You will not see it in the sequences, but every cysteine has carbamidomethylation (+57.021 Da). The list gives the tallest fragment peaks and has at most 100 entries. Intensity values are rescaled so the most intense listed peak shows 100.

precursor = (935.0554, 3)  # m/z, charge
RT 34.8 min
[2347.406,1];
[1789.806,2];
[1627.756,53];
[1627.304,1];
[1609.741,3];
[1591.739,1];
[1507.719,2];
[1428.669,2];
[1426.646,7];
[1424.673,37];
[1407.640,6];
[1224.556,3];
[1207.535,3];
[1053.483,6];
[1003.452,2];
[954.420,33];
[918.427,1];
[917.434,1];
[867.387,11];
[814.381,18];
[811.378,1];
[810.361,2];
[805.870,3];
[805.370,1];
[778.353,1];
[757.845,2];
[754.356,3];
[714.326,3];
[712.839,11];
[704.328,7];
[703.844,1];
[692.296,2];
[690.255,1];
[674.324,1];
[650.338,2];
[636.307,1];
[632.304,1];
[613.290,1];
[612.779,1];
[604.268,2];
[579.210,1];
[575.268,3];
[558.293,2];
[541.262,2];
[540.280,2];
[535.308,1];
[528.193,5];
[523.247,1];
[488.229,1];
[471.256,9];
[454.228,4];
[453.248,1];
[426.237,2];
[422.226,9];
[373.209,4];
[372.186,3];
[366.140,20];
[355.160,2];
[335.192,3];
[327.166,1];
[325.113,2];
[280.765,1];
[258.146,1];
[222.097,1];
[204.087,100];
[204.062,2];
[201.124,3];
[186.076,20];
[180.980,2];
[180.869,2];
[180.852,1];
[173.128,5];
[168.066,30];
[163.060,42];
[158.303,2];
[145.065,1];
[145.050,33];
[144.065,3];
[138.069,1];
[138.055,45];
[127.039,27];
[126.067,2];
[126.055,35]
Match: SLGN(+1378.48)VSGCDISSTK
Probability: 0.90
Elemental formula: C108H183N19O64S
Theoretical neutral mass: 2802.1370 Da
Mass error: +2.6 ppm
Explained intensity: 67%
Source protein: Uncharacterized protein ces2b (ces2b, A0A8M9PZ17)
Position in protein: 795-808
Protein's organism: Danio rerio
Neutral mass: 2802.144 Da
Residues the ladder does not order: S1-L2, S12-K14
Ion assignments: ox HexNAc fragment at 138.055, ox HexNAc fragment at 144.065, ox HexNAc-2H2O at 168.066, a(2) at 173.128, ox HexNAc-H2O at 186.076, b(2) at 201.124, ox HexNAc at 204.087, b(3) at 258.146, y(3) at 335.192, b(4)-NH3 at 355.160, ox HexHexNAc at 366.140, b(4) at 372.186, y(4) at 422.226, b(5)-H2O at 453.248, b(5)-NH3 at 454.228, b(5) at 471.256, ox Hex2HexNAc at 528.193, y(5) at 535.308, b(6)-H2O at 540.280, b(6)-NH3 at 541.262, b(6) at 558.293, y(11)-H2O 2+ at 575.268, y(12)-NH3 2+ at 604.268, y(12) 2+ at 612.779, y(6) at 650.338, Y0 2+ at 712.839, y(7) at 810.361, Y1 2+ at 814.381, y(8) at 867.387, y(9) at 954.420, b(10) at 1003.452, y(10) at 1053.483, y(12)-NH3 at 1207.535, y(12) at 1224.556, Y0 at 1424.673, Y1 at 1627.756

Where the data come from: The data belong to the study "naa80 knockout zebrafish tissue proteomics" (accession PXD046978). The sample material stems from Danio rerio. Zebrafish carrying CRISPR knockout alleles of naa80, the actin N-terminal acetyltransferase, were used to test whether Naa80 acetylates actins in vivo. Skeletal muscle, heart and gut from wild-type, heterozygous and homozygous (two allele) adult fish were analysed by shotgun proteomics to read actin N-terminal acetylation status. Proteins were subjected to digestion with trypsin. Precursors were fragmented using HCD; instrument: Orbitrap Exploris 480.